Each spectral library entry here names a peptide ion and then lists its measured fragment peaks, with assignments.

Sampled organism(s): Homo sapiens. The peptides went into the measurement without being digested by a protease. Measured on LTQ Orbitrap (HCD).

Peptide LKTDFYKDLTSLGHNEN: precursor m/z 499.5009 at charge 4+
110.071 19 <imm(H)>
120.080 24 <imm(F)>
123.116 11
129.102 100
131.070 18
132.101 9
133.060 17 <y1>
133.085 71
136.075 19 <imm(Y)>
147.065 19
156.076 58
163.096 7
173.128 9
175.096 12
177.112 21
184.072 7
191.091 13
195.087 13
201.123 13
202.106 10
216.122 9
229.117 7
242.185 14 <b2>
244.091 7 <y2-H2O>
264.872 7
298.164 10
314.028 7
317.794 7
318.790 27
332.220 8
336.801 20
361.793 8
362.792 8
363.734 10
363.788 35
366.811 7
380.804 8
381.799 22
408.786 14
420.143 57
420.180 7
426.798 13
427.736 7
429.766 11
438.172 7
453.150 47
454.344 10
463.290 30
469.724 18
471.717 14
471.796 27
480.717 17
481.301 58
481.748 13
489.806 18
506.260 8 <b8 2+>
552.216 8 <y5-H2O>
553.198 21 <y5-NH3>
562.803 7 <b9 2+>
570.225 21 <y5>
605.328 7 <b5>
666.285 8 <y6-NH3>
683.307 7 <y6>
770.341 10 <y7>
Confidence: very strong

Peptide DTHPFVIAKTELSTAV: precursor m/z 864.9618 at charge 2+
110.071 70 <imm(H)>
120.080 9 <imm(F)>
129.102 45
136.075 21
138.054 9
138.065 8
159.091 7
171.076 7
171.112 6 <y2-H2O>
173.091 14 <internal-TA>
187.070 7
189.122 11 <y2>
217.132 8 <internal-PF-CO>
231.096 13 <internal-TE>
235.118 8 <internal-HP>
239.113 14 <internal-TH>
242.112 9
245.112 38
245.127 12 <internal-PF>
292.103 21
292.164 8
300.154 8
310.113 34
318.118 23
336.128 50 <b3-H2O>
344.197 18 <internal-PFV>
354.139 100 <b3>
457.278 13 <internal-PFVI>
528.317 8 <internal-PFVIA>
543.313 7
598.259 18 <b5>
620.319 10 <b11 2+>
656.408 12 <internal-PFVIAK>
669.333 8 <a6>
671.714 6
672.369 7
673.356 8
690.382 12
697.326 35 <b6>
747.921 6 <y14-H2O 2+>
749.886 7
810.410 29 <b7>
848.470 9 <y8>
856.472 8
861.272 8
861.475 25
861.669 13
861.873 10
881.448 27 <b8>
886.493 12
898.479 10
919.505 8 <y9>
999.583 22
1006.566 8
1009.540 8 <b9>
1032.592 10 <y10>
1055.090 10
1055.595 15
1086.616 8
1140.554 7
1216.684 7
1240.661 11
1258.692 10
1375.776 30 <y13>
Confidence: very strong

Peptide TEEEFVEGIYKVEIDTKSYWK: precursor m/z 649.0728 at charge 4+
120.080 37 <imm(F)>
129.102 41 <y1-H2O>
130.065 13
133.085 17
136.075 20 <imm(Y)>
140.070 9
159.091 8 <imm(W)>
184.073 11
185.091 10
187.071 8
190.050 20
201.123 10
203.102 100 <a2>
213.086 8 <b2-H2O>
219.148 14
224.094 9
229.117 10
231.096 56 <b2>
241.080 10
259.091 20
292.164 9
333.190 9 <y2>
337.149 27
388.149 7 <internal-EEF-H2O>
406.160 8 <internal-EEF>
406.717 14 <y6 2+>
408.187 12
426.299 9
462.320 8
482.267 11
521.274 10
527.343 48
577.353 11
583.283 15 <y4>
595.362 30
606.245 8
613.375 47
631.319 13
631.388 60
640.885 32
699.375 9
731.854 8
745.360 7
745.859 10
746.356 12
748.373 9
756.883 12
757.386 20
780.905 15
783.063 7
812.426 7 <y6>
865.455 19 <y14 2+>
865.960 28 <y14 2+ 13C>
921.479 11
927.450 7 <y7>
928.457 7 <y7 13C>
929.976 22 <y15 2+>
930.480 37 <y15 2+ 13C>
979.517 11 <y16 2+>
980.014 15 <y16 2+ 13C>
1040.540 8 <y8>
1053.550 15
1169.582 13 <y9>
1268.645 11 <y10>
Confidence: very strong